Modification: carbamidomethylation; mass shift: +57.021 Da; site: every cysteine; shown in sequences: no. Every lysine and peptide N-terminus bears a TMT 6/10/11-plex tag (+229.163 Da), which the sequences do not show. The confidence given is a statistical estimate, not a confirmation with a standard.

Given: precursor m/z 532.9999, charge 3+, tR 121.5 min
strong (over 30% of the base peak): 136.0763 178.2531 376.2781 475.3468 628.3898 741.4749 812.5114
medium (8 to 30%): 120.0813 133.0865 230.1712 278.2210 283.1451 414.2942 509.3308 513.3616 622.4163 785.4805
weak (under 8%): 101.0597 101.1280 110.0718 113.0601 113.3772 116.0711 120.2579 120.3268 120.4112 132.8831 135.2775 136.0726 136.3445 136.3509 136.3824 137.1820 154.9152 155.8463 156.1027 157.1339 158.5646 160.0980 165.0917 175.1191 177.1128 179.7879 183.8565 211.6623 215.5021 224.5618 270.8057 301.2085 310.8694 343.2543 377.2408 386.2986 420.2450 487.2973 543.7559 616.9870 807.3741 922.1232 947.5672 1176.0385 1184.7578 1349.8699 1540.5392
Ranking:
- ALVDLAYFVK, 99%
PTMs: only the fixed ones | Molecular formula: C72[13C]8H127N13[15N]2O18 | Monoisotopic mass: 1595.9693 Da | Error: +5.4 ppm | Share of listed intensity explained: 55% | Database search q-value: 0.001 | Protein match: Polyprenyl synthetase (Dhaf_3361, B8G2M9) | Position in protein: 309-318 | Observed mass: 1595.978 Da | Residues whose order the peaks leave open: none
Identified fragments:
376.28: y1
475.35: y2
622.42: y3
785.48: y4
301.21: b1
414.29: b2
513.36: b3
628.39: b4
741.47: b5
812.51: b6
420.25: y5-NH3²⁺
386.30: a2
120.08: immonium F
136.08: immonium Y
230.17: whole tag

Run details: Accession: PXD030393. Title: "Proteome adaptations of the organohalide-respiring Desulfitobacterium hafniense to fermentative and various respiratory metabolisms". The origin of the sample is Desulfitobacterium hafniense DCB-2. The sample: strain: DCB-2; material: cells; extract: OFF-Gel peptide fraction; fraction: 05. Proteolytic enzyme: trypsin. Mass spectrometer Orbitrap Fusion Lumos, fragmentation HCD.